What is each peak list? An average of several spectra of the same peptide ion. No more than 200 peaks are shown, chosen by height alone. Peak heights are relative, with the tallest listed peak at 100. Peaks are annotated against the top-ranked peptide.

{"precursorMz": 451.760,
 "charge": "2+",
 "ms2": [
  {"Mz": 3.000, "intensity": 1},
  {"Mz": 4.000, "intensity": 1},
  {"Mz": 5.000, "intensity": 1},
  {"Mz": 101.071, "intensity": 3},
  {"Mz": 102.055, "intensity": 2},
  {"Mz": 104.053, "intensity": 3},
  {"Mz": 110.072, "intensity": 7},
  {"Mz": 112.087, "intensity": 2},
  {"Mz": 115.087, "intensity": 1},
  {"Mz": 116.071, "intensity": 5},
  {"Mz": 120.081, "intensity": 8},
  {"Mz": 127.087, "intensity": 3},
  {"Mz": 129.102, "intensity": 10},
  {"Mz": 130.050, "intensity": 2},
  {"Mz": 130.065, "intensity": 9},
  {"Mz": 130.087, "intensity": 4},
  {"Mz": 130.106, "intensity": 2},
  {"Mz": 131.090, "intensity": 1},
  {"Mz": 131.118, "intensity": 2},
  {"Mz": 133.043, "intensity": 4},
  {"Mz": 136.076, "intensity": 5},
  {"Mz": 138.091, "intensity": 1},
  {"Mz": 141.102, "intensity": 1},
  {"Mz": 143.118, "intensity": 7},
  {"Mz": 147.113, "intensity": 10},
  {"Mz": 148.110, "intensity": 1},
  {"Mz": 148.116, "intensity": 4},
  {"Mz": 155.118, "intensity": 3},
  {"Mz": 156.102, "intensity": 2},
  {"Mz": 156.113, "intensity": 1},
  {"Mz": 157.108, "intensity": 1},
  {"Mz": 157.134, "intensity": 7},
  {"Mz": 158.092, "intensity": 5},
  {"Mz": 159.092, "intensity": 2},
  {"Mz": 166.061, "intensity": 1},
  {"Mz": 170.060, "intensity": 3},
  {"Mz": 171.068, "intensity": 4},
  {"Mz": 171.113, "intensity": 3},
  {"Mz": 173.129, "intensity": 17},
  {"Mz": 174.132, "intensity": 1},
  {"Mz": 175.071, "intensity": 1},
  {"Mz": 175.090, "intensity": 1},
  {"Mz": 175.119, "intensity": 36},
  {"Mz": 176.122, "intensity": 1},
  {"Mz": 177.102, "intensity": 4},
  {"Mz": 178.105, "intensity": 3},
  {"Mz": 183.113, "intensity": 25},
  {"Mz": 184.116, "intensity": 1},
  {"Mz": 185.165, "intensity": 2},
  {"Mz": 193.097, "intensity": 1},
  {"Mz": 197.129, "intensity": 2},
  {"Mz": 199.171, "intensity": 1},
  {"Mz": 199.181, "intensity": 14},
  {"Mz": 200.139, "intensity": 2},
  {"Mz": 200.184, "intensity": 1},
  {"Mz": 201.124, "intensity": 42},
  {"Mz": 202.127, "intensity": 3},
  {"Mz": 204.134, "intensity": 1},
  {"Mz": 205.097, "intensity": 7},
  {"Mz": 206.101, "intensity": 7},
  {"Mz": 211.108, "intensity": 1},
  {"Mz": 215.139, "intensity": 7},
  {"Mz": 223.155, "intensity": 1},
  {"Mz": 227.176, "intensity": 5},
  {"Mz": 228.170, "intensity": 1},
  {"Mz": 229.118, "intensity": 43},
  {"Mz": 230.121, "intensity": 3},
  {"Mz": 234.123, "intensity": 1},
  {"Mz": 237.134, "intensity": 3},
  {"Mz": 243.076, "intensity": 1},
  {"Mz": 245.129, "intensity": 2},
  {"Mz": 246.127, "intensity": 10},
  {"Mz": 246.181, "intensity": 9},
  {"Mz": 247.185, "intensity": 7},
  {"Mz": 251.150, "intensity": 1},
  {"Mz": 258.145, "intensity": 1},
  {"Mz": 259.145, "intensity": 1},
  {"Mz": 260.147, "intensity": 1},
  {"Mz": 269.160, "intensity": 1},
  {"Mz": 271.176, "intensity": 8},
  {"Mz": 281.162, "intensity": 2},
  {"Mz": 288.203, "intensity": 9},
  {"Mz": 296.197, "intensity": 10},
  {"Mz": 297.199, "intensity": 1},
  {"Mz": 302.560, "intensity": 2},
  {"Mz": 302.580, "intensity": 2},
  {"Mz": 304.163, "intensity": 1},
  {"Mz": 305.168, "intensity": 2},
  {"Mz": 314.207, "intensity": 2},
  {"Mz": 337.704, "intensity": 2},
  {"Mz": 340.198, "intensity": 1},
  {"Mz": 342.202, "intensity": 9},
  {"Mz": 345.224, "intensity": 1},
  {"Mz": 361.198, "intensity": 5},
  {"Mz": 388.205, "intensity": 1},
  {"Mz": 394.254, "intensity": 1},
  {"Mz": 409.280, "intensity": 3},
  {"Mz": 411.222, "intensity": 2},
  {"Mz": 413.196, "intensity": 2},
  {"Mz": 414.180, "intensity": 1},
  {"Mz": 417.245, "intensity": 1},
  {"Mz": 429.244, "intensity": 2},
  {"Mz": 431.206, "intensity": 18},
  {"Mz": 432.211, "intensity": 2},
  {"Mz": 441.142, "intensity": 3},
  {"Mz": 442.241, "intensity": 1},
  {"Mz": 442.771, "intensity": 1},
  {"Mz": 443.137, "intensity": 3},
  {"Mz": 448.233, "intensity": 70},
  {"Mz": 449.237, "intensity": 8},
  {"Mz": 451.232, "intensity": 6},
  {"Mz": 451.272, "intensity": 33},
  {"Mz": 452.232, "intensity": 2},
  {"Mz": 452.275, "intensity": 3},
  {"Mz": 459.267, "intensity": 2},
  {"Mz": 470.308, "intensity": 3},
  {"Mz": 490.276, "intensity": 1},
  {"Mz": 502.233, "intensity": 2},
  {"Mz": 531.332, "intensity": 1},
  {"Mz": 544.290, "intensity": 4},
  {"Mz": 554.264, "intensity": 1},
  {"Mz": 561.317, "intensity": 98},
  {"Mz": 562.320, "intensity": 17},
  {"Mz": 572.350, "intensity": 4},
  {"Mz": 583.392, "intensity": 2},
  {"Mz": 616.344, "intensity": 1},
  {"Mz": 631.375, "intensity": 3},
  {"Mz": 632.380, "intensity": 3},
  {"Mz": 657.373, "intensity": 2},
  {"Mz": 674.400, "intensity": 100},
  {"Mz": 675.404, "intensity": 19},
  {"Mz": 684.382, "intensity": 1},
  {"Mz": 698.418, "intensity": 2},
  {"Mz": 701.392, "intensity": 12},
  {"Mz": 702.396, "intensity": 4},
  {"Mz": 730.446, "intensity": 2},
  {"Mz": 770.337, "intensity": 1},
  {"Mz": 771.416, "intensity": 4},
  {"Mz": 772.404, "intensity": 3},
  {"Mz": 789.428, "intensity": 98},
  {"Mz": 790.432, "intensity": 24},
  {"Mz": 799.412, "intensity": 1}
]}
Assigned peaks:
112.087 immonium R-NH3
133.043 immonium C(cam)
157.108 y1-H2O+
158.092 y1-NH3+
175.119 y1+
176.122 y1+ iso1
199.181 int II-CO
200.184 int II-CO iso1
201.124 a2+
202.127 a2+ iso1
211.108 b2-H2O+
227.176 int II
229.118 b2+
230.121 b2+ iso1
271.176 y2-NH3+
281.162 y4++
288.203 y2+
314.207 a3+
337.704 y5++
342.202 b3+
431.206 y3-NH3+
432.211 y3-NH3+ iso1
448.233 y3+
449.237 y3+ iso1
502.233 int DIIC(cam)
544.290 y4-NH3+
561.317 y4+
562.320 y4+ iso1
657.373 y5-NH3+
674.400 y5+
675.404 y5+ iso1
771.416 y6-H2O+
772.404 y6-NH3+
789.428 y6+
790.432 y6+ iso1
Leading candidate: LDIIC(cam)LR (0.99)
Calculated monoisotopic mass: 901.5055 Da
Share of listed intensity explained: 64%
Cleavages seen: 6 of 6
Residues the ladder does not order: none

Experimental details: This sample is of Escherichia coli origin. The data were collected using HCD fragmentation.